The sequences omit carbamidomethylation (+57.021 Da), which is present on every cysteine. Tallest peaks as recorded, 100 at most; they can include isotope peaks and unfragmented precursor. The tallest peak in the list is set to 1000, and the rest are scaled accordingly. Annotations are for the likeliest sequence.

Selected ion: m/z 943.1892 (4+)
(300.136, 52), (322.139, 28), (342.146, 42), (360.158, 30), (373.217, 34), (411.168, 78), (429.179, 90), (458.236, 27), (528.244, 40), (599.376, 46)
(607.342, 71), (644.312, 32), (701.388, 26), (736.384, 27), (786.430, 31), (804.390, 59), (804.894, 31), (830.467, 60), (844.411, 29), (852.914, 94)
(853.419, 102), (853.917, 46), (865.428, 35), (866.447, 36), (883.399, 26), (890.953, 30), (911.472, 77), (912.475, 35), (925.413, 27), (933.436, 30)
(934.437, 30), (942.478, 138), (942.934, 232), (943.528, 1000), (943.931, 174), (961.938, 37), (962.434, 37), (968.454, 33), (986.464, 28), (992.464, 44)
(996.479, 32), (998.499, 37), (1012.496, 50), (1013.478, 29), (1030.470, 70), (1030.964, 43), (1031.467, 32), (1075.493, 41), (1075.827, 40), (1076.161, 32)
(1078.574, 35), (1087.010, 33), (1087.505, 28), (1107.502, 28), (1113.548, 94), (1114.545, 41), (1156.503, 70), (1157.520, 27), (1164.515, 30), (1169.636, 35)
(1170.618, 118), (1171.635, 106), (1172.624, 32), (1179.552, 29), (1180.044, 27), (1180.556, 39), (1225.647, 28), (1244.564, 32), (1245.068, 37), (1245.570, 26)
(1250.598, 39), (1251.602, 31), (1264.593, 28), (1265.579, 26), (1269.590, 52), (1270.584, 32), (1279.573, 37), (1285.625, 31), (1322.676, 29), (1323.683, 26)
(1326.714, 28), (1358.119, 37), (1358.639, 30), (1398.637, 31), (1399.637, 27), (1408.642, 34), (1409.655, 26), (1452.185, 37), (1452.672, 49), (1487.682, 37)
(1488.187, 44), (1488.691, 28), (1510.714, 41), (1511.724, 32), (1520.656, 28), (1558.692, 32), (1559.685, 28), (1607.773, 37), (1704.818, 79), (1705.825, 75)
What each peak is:
853.42	y14++ isotope
852.91	y14++
1113.55	y9
429.18	b4-H2O
1704.82	y14
1705.83	y14 isotope
607.34	y5
804.39	y13++
1012.50	y8
853.92	y14++ 2nd isotope
1488.19	y25++ isotope
342.15	b3-H2O
1075.49	y27+++
1510.71	y12
1114.55	y9 isotope
528.24	b5-H2O
1075.83	y27+++ isotope
1250.60	y10
1180.56	y19++ 2nd isotope
1358.12	y22++
1487.68	y25++
1607.77	y13
1452.19	y24++
865.43	y7
1408.64	y23++
968.45	y24+++
1076.16	y27+++ 2nd isotope
1511.72	y12 isotope
1251.60	y10 isotope
804.89	y13++ isotope
360.16	b3
1179.55	y19++
844.41	y14-NH3++
1488.69	y25++ 2nd isotope
322.14	int(SYA)
736.38	y6
1180.04	y19++ isotope
1265.58	b12-H2O
Proposed peptide: EVMSVSYASTN(deam)LEWLHGCPPPYHTFEEPTYVK [55%]; or EVMSVSYASTNLEWLHGCPPPYHTFEEPTYVK as its M+1 isotope [25%]
Precursor neutral mass: 3768.728 Da

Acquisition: The sample material stems from Mus musculus. Experimental condition: genotype: wild type. Protease for the digest: trypsin. Fragmentation: HCD; instrument: Q Exactive Plus.